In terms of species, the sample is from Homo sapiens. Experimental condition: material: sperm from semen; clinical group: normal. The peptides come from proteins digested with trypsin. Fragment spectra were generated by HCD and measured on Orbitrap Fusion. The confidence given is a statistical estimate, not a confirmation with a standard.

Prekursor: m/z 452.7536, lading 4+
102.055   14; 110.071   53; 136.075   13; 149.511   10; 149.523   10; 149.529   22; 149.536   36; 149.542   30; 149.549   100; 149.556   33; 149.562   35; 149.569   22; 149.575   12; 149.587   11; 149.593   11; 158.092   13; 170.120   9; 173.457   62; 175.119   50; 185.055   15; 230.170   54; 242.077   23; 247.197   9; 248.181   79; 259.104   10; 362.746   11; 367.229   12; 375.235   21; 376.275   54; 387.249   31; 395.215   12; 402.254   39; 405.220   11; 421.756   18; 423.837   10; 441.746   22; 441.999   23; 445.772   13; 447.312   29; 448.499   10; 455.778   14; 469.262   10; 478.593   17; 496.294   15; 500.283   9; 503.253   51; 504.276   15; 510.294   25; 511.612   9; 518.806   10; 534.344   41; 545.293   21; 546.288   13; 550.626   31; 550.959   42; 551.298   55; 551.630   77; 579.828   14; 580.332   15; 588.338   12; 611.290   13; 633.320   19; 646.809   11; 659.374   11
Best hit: [+229.1629]-K[+229.1629]TDSEREEVTR - secure
Mods: a TMT 6/10/11-plex tag on the N-terminus and a TMT 6/10/11-plex tag on K1
Molecular formula: C69[13C]8H132N20[15N]2O27
Monoisotopic mass: 1806.9841 Da
Precursor error: +0.6 ppm
Bond coverage: 9 of 10
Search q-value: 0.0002
Taxon: Homo sapiens
Measured neutral mass: 1806.985 Da
Residues the ladder does not order: T2-D3
Labelled peaks:
- 230.170: whole tag
- 503.253: y8++
- 175.119: y1
- 402.254: b3++
- 510.294: b5++
- 545.293: b10+++
- 375.235: y3
- 633.320: y5
- 478.593: b8+++
- 580.332: b6-NH3++ M+1
- 504.276: y4
- 102.055: imm. E
- 579.828: b6-NH3++
- 158.092: y1-NH3
- 445.772: b4++
- 611.290: y10++
- 395.215: y6++
- 588.338: b6++
- 448.499: precursor-NH3++++
- 511.612: b9+++